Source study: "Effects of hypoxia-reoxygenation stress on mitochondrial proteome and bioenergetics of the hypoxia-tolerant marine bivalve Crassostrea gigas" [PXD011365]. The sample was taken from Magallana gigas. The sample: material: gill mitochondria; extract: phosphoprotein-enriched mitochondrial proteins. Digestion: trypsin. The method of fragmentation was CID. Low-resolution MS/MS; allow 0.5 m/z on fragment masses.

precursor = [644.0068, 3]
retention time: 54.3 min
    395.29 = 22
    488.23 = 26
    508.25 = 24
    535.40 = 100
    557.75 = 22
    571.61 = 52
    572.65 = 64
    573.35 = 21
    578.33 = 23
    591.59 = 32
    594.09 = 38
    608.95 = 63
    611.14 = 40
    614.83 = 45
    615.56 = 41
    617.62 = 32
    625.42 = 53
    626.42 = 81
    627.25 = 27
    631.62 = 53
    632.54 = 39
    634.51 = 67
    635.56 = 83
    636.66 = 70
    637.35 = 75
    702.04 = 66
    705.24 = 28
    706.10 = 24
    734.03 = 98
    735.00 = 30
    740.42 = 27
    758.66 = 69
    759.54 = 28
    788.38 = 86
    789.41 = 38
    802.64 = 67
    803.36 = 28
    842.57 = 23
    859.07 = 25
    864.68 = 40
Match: VNIHGGAVSIGHPIGMSGAR
Match probability: 0.90
Modifications: none | Elemental formula: C82H136N28O24S | Calculated monoisotopic mass: 1929.0003 Da | Mass error: -0.9 ppm | Matched intensity: 21% | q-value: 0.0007 | Source protein: acetyl-CoA C-acetyltransferase (CGI_10008443, K1QD23) | Measured neutral mass: 1928.999 Da
Fragment annotation:
    395.29 = 22 (unknown)
    488.23 = 26 (unknown)
    508.25 = 24 (unknown)
    535.40 = 100 (unknown)
    557.75 = 22 (unknown)
    571.61 = 52 (unknown)
    572.65 = 64 (unknown)
    573.35 = 21 (y18+++)
    578.33 = 23 (y6 or b6)
    591.59 = 32 (unknown)
    594.09 = 38 (unknown)
    608.95 = 63 (unknown)
    611.14 = 40 (unknown)
    614.83 = 45 (unknown)
    615.56 = 41 (unknown)
    617.62 = 32 (unknown)
    625.42 = 53 (unknown)
    626.42 = 81 (unknown)
    627.25 = 27 (unknown)
    631.62 = 53 (unknown)
    632.54 = 39 (unknown)
    634.51 = 67 (unknown)
    635.56 = 83 (unknown)
    636.66 = 70 (unknown)
    637.35 = 75 (unknown)
    702.04 = 66 (unknown)
    705.24 = 28 (y15++ or b15++)
    706.10 = 24 (unknown)
    734.03 = 98 (y16++)
    735.00 = 30 (unknown)
    740.42 = 27 (unknown)
    758.66 = 69 (unknown)
    759.54 = 28 (unknown)
    788.38 = 86 (y8)
    789.41 = 38 (y8 isotope)
    802.64 = 67 (y17++)
    803.36 = 28 (unknown)
    842.57 = 23 (unknown)
    859.07 = 25 (y18++)
    864.68 = 40 (unknown)